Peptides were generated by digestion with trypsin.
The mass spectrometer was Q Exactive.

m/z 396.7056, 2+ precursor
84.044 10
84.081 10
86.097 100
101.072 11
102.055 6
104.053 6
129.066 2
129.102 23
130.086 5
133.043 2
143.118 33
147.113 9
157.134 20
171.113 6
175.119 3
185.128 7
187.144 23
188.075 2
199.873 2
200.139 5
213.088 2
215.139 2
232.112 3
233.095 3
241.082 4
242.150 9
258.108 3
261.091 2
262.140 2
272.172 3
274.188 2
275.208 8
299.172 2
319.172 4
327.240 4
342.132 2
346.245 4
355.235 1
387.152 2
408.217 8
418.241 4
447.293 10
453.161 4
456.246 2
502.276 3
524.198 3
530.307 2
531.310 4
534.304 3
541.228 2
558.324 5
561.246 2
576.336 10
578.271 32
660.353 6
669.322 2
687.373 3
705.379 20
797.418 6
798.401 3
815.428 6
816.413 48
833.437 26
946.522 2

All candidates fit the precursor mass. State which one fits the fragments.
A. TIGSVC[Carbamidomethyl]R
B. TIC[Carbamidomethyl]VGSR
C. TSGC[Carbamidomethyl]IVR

The answer is TIC[Carbamidomethyl]VGSR, option B.

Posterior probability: 0.90
Peak annotations: {"imm(L/I)": 86.097, "imm(C(cam))": 133.043, "y1": 175.119, "a2": 187.144, "b2": 215.139, "y3": 319.172, "y4": 418.241, "y5-17": 561.246, "y5": 578.271}
Looks chimeric with: LAGIQEETAKK, charge 3, m/z 396.56; its peaks: y1 147.113, b2 185.128, b3 242.150, y2 275.208, y3 346.245, b4 355.235, y4 447.293, y5 576.336, y6 705.379, y7 833.437, y8 946.522